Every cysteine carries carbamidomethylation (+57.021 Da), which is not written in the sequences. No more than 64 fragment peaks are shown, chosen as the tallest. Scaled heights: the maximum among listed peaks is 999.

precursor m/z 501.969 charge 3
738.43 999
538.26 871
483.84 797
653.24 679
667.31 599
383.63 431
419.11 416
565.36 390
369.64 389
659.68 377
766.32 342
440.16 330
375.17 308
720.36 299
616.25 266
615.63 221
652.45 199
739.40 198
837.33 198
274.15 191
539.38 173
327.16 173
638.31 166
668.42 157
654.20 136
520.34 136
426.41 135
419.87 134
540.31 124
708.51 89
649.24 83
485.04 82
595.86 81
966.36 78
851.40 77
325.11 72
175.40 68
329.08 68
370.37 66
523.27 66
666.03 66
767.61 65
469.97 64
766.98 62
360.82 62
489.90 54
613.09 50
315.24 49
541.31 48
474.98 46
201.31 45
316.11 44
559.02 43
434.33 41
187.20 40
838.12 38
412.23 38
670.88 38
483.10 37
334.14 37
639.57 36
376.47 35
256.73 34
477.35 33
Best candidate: KVSPQLIAEYTVR
Posterior probability: 99%
Modified residues: none
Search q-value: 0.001
Protein match: Fructose-bisphosphate aldolase 3, cytoplasmic (FBA3, Q5N725)
Taxon: Oryza sativa
Measured neutral mass: 1502.885 Da
Fragment ions: 738.43 is y(6); 538.26 is y(4); 483.84 is b(9)++; 653.24 is b(6); 667.31 is y(5); 383.63 is b(7)++; 419.11 is b(8)++; 565.36 is b(10)++; 369.64 is y(6)++; 766.32 is b(7); 375.17 is y(3); 720.36 is y(6)-H2O; 616.25 is b(11)++; 739.40 is y(6) isotope; 837.33 is b(8); 274.15 is y(2); 539.38 is y(4) isotope; 327.16 is b(6)++; 668.42 is y(5) isotope; 654.20 is b(6) isotope; 520.34 is y(4)-H2O; 426.41 is y(7)++; 649.24 is y(5)-H2O; 851.40 is y(7); 523.27 is b(5)-NH3; 315.24 is b(3); 412.23 is b(4); 334.14 is y(5)++

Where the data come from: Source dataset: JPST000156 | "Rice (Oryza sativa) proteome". Biological source: Oryza sativa. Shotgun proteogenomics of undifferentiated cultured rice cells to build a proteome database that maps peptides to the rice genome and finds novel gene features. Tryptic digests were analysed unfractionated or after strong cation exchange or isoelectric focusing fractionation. Experimental condition: material: undifferentiated cultured cells; extract: tryptic digest; fraction: SCX fraction 5. Proteins were proteolysed with trypsin. Spectra were acquired on LTQ Orbitrap. Expect fragment mass errors of up to 0.5 m/z.